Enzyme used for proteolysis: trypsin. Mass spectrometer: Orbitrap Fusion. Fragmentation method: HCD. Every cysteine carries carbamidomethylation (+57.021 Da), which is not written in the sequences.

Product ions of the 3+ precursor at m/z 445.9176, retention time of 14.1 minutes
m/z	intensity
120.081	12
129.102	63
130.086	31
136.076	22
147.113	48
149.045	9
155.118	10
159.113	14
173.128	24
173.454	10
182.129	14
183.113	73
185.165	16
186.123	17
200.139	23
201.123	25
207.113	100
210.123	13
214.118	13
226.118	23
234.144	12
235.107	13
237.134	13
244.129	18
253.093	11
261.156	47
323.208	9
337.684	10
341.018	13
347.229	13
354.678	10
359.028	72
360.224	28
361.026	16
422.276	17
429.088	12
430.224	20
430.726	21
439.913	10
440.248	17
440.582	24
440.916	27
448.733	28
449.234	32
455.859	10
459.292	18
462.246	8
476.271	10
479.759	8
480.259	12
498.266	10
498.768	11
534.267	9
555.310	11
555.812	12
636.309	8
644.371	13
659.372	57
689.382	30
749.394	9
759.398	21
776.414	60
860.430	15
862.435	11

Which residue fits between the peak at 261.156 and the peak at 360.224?
Observed 99.068, residue mass 99.068, matched to valine (V).

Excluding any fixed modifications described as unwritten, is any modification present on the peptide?
No, nothing to report.

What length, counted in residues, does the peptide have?
Its length is 12 residues.

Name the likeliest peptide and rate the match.
QVLVHDGQVVNK
Estimated confidence: 0.99

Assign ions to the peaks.
129.102 y1-H2O; 130.086 y1-NH3; 147.113 y1; 200.139 a2; 210.123 b2-H2O; 244.129 y2-NH3; 261.156 y2; 323.208 b3-H2O; 337.684 b6-H2O++; 360.224 y3; 422.276 b4-H2O; 430.224 b8-H2O++; 430.726 b8-H2O++ 13C; 439.913 precursor-H2O+++; 440.248 precursor-H2O+++ 13C; 440.582 precursor-H2O+++ 13C2; 440.916 precursor-H2O+++ 13C3; 448.733 y8++; 449.234 y8++ 13C; 459.292 y4; 479.759 b9-H2O++; 498.266 y9++; 498.768 y9++ 13C; 644.371 y6; 749.394 b7; 759.398 y7; 860.430 b8-NH3

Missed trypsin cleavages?
No missed sites.

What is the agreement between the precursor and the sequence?
theoretical_mz=445.9175; error=+0.2 ppm.

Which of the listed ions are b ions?
b7.